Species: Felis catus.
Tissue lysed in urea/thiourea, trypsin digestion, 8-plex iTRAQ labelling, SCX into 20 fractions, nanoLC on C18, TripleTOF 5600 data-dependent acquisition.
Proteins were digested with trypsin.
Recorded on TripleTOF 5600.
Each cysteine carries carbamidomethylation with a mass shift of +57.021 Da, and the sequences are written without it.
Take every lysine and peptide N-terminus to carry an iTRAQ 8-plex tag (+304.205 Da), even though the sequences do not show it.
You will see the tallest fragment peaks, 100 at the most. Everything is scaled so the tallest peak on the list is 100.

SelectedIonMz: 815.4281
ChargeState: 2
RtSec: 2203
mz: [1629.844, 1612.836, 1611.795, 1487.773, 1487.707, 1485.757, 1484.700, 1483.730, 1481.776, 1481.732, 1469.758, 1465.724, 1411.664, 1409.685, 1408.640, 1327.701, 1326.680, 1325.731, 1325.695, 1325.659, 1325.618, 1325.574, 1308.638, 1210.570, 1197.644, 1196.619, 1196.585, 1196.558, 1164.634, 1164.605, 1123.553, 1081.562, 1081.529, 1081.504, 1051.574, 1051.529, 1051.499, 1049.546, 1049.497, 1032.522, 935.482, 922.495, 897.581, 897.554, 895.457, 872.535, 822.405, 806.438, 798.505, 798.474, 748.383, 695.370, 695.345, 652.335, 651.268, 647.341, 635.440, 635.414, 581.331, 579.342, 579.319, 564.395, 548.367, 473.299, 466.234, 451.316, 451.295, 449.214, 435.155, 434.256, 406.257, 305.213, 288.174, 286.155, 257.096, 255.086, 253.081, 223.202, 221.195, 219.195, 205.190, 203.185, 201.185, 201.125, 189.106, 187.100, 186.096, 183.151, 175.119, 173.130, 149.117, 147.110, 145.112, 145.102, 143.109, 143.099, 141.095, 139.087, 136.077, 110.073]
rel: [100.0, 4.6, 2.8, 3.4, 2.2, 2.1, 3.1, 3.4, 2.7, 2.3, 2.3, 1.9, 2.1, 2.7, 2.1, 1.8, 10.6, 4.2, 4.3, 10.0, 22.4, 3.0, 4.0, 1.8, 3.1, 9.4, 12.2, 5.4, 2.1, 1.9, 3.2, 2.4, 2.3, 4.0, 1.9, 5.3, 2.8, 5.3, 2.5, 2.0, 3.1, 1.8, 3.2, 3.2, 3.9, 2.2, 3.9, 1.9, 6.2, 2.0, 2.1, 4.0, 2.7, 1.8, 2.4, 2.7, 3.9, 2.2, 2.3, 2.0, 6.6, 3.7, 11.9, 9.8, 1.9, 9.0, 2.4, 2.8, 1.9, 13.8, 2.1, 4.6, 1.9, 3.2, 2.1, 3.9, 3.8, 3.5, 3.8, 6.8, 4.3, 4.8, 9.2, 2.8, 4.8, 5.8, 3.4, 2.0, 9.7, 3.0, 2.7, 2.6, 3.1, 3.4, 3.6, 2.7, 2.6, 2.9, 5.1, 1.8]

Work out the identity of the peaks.
175.119 y1 +R
466.234 y3 +YQ
579.319 y4 +L
822.405 y6 +NE
935.482 y7 +L
1049.546 y8 +N
1196.619 y9 +F
434.256 b1 +E
581.331 b2 +F
695.370 b3 +N
922.495 b5 +LN
1051.529 b6 +E
1164.634 b7 +L
1327.701 b8 +Y
286.155 y2-NH3
449.214 y3-NH3
1032.522 y8-NH3
406.257 a1
806.438 precursor-H2O++
136.077 imm. Y
305.213 tag ion

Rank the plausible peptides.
{"EFNLNELYQR": "very high, 99%"}

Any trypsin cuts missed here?
Missed sites: 0.

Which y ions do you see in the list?
y1, y3, y4, y6, y7, y8 and y9.